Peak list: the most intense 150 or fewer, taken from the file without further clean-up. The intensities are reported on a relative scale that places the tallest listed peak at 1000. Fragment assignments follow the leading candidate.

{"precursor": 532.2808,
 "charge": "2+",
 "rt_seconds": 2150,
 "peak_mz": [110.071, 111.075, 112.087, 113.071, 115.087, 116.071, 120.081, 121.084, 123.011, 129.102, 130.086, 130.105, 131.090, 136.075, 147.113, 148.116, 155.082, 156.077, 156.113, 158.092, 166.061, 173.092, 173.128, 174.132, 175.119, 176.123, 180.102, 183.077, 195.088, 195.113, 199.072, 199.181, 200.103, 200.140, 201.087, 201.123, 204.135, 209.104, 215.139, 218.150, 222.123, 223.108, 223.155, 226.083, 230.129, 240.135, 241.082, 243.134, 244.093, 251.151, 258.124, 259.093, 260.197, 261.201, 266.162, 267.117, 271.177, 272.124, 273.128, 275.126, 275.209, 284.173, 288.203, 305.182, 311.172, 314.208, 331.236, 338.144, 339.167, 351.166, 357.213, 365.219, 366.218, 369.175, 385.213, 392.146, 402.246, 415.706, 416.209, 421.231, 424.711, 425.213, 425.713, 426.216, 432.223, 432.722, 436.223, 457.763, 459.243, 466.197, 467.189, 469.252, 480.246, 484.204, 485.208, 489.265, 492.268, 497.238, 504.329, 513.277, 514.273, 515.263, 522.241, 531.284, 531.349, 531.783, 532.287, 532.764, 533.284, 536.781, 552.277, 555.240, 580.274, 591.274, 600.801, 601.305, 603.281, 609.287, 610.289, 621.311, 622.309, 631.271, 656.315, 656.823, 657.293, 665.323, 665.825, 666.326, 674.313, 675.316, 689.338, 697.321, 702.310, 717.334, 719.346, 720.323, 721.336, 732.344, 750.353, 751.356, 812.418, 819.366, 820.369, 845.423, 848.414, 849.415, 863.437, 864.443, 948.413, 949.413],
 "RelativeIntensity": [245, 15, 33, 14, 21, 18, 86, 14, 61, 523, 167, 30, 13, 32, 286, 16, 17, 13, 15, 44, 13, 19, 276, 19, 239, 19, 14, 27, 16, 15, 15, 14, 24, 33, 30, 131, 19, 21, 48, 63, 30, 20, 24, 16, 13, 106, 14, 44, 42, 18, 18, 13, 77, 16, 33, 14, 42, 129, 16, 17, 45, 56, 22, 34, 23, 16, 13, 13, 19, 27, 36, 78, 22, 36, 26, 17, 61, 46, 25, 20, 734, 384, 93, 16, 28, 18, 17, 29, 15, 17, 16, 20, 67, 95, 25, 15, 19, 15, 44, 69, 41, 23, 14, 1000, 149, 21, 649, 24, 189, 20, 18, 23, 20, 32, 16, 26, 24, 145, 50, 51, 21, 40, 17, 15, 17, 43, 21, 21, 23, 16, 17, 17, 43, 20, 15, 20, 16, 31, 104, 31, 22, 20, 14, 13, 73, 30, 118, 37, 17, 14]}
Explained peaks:
147.113,y1
284.173,y2
421.231,y3
492.268,y4
621.311,y5
750.353,y6
863.437,y7
432.223,y7++
201.123,b2
314.208,b3
129.102,y1-H2O
130.086,y1-NH3
266.162,y2-H2O
732.344,y6-H2O
845.423,y7-H2O
480.246,y8-NH3++
173.128,a2
338.144,internal-EAH
467.189,internal-EEAH
110.071,imm(H)
111.075,imm(H) isotope
130.105,y1-H2O isotope
131.090,y1-NH3 isotope
148.116,y1 isotope
174.132,a2 isotope
432.722,y7++ isotope
622.309,y5 isotope
751.356,y6 isotope
864.443,y7 isotope
Putative IDs:
* SLLEEAHHK (firm, 99%)
PTMs: none; Elemental formula: C46H74N14O15; Explained intensity: 26%; Backbone bonds with an ion: 7 of 8; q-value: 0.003; Neutral mass: 1062.547 Da; Order not fixed by the main ion series: S1-L2

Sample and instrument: The protease used was trypsin. These are HCD spectra acquired on Orbitrap Exploris 480.